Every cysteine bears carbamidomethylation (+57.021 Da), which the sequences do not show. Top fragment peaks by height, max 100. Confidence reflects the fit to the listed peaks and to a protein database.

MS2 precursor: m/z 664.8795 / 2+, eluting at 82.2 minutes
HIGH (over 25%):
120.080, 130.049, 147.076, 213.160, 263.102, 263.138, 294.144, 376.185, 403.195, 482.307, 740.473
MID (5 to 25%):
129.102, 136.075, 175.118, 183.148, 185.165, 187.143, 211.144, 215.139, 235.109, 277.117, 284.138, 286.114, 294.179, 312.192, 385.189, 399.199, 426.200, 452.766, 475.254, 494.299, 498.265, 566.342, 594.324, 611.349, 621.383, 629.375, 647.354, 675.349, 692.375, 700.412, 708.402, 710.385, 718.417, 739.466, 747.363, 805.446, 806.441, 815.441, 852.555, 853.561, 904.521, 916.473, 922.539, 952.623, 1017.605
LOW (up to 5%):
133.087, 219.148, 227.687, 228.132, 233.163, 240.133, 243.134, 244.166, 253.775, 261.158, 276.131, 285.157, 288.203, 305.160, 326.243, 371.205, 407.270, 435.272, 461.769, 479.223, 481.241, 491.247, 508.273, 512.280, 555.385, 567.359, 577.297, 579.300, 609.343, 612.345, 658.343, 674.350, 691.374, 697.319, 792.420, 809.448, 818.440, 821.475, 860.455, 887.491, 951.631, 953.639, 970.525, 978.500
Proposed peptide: LVINGNPITIFQ [secure, 99%]
Mods: none
Elemental formula: C62H101N15O17
Calculated mass: 1327.7500 Da
Cleavages seen: 8 of 11
Organism: Homo sapiens
Neutral mass: 1327.744 Da
Peptide ends: one end was not made by the enzyme
Residues whose order the peaks leave open: L1-V2, N4-N6
What each peak is: 147.076 y1, 294.144 y2, 120.080 immonium F, 130.049 y1-NH3, 213.160 b2, 611.349 b6, 904.521 b9-H2O, 185.165 a2, 594.324 b6-NH3, 277.117 y2-NH3, 399.199 internal INGN, 922.539 b9, 312.192 internal PIT, 708.402 b7, 718.417 y6, 294.179 internal PIT-H2O, 215.139 internal IT, 211.144 internal PI, 183.148 internal PI-CO, 187.143 internal IT-CO, 286.114 internal NGN, 1017.605 b10-H2O, 233.163 internal IF-CO, 691.374 b7-NH3, 228.132 internal IN, 821.475 b8, 285.157 internal ING, 491.247 y4-NH3, 326.243 b3, 261.158 internal IF, 508.273 y4

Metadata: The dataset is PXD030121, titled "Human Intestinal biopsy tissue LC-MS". The sample under study is from Homo sapiens. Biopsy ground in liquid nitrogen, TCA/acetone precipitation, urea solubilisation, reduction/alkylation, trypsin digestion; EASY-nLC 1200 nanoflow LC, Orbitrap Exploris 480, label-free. Sample details: material: colon biopsy tissue; clinical group: severe ulcerative colitis; treatment: none (no infliximab history). Proteins were cut into peptides with trypsin. Spectra from Orbitrap Exploris 480, fragmentation method HCD.